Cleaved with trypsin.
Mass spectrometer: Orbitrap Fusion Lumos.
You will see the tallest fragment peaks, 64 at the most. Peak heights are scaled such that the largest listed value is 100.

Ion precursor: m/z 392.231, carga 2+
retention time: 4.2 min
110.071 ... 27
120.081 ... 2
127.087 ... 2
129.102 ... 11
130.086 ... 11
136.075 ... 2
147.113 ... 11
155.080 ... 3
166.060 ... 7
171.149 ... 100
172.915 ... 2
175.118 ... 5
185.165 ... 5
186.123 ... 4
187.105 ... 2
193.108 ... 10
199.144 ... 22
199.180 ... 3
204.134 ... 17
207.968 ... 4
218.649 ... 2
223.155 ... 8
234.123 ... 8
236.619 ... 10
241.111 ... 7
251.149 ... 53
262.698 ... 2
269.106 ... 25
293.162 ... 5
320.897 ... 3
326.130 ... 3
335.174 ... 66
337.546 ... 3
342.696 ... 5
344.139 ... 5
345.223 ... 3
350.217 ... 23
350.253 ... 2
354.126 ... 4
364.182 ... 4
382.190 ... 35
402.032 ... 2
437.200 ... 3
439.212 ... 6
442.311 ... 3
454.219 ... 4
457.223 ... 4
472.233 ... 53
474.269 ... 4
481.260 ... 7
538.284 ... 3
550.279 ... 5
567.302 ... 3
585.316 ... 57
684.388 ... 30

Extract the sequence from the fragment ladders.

With m/z 392.231 and charge 2+, the precursor has a neutral mass of 782.447 Da.

Starting from water plus a proton (19.018), the y series reads from the C-terminus:
y1 147.113: +128.095 = K
y2 204.134: +57.021 = G
y3 335.174: +131.040 = M
y4 472.233: +137.059 = H
y5 585.316: +113.083 = L/I
y6 684.388: +99.072 = V
Mass difference, last y ion to MH+: 99.07 = V

We match the spectrum to VVLHMGK, calculated mass 782.447 Da. The masses do not tell L from I, so that choice is not read from the ladders.

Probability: 0.99
Annotated peaks:
147.113  y1
204.134  y2
335.174  y3
472.233  y4
236.619  y4 2+
585.316  y5
293.162  y5 2+
684.388  y6
342.696  y6 2+
199.144  b2
129.102  y1-H2O
130.086  y1-NH3
186.123  y2-H2O
187.105  y2-NH3
454.219  y4-H2O
171.149  a2
223.155  int(LH-CO)
241.111  int(HM-CO)
251.149  int(LH)
269.106  int(HM)
326.130  int(HMG)
350.217  int(VLH)
382.190  int(LHM)
439.212  int(LHMG)
481.260  int(VLHM)
110.071  imm(H)